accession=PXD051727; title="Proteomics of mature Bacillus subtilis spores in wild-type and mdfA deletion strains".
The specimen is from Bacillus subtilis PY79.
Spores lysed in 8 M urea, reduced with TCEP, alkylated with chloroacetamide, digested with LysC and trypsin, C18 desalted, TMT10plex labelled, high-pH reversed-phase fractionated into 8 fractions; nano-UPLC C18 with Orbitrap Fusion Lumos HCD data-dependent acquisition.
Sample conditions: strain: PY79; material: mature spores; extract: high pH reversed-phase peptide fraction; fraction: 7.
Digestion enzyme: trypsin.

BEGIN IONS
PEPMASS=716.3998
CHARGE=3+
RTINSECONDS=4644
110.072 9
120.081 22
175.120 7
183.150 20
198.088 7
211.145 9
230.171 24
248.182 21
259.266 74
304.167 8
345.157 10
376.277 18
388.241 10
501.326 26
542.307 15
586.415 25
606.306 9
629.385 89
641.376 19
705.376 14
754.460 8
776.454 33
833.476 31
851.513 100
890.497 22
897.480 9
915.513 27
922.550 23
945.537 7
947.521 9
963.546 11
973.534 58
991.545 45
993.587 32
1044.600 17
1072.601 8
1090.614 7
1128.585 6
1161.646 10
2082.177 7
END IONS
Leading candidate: [+229.1629]-GTIQFGGTVAAPIVGNIM[+15.9949]R - 99%
Modified residues: a TMT 6/10/11-plex tag on the N-terminus and oxidation on M18
Calculated mass: 2146.1771 Da
Error: +0.2 ppm
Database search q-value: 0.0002
Protein: Stage V sporulation protein D (spoVD, Q03524)
Species: Bacillus subtilis
Order not shown by the fragments: G1-T2, P12-I13, G15-M18
Peak annotations: {"y8-CH4SO+": 851.513, "b4+": 629.385, "b8-H2O+": 973.534, "b8+": 991.545, "b5+": 776.454, "y10-CH4SO+": 993.587, "b6+": 833.476, "y8+": 915.513, "b3+": 501.326, "intact tag": 230.171, "y9-CH4SO+": 922.550, "b7+": 890.497, "imm F": 120.081, "int. PI-CO": 183.150, "y6-CH4SO+": 641.376, "y5-CH4SO+": 542.307, "y6+": 705.376, "a8+": 963.546, "b10+": 1161.646, "b2+": 388.241, "int. PI": 211.145, "y5+": 606.306, "y7-CH4SO+": 754.460, "b9-H2O+": 1072.601, "b9+": 1090.614, "y1+": 175.120}